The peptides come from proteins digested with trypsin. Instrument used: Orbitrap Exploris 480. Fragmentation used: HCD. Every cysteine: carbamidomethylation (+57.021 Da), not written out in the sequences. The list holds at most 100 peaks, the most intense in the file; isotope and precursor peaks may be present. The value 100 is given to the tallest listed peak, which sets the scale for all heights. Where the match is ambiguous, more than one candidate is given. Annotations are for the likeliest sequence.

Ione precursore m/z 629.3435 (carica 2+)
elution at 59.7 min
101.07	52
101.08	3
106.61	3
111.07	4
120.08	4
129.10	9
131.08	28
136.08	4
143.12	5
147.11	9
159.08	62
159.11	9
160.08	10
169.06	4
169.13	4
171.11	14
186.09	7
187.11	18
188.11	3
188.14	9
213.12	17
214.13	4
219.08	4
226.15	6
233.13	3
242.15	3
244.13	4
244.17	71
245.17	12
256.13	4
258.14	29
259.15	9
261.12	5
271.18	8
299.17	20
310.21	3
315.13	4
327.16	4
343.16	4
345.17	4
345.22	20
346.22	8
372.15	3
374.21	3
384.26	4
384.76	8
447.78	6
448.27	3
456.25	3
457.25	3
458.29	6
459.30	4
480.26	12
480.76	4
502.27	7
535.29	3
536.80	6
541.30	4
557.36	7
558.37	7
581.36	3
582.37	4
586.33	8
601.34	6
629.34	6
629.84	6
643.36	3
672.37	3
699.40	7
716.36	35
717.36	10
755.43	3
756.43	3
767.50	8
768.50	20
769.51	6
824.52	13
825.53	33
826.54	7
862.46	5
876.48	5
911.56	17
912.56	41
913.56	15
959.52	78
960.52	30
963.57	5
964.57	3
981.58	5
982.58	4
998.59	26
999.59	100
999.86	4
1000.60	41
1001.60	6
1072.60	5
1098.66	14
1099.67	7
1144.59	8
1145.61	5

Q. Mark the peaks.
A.
147.11,y1 +K
244.17,y2 +P
699.40,y6
862.46,y7 +Y
959.52,y8 +P
480.26,y8^2
1144.59,y10 +GQ
171.11,b2 +IG
299.17,b3 +Q
672.37,b6 +PYI
129.10,y1-18
226.15,y2-18
535.29,y9-18^2
143.12,a2
271.18,a3
629.34,prec^2
374.21,PYI internal
456.25,IQVD internal
502.27,QPYI internal
601.34,PYIQV internal
716.36,PYIQVD internal
101.07,Imm-Q
136.08,Imm-Y
245.17,y2 isotope
480.76,y8^2 isotope
629.84,prec^2 isotope
717.36,PYIQVD internal isotope
960.52,y8 isotope

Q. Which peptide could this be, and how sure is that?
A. IGQPYIQVDPK
Reliability: very strong
Apparently also in the isolation window: SAVSSGPIVITPK, 2+, precursor 628.37. Ions: b2 159.08, b3 258.14, b4 345.17, y4 458.29, y5 557.36, y7 767.50, y8 824.52, y9 911.56, y10 998.59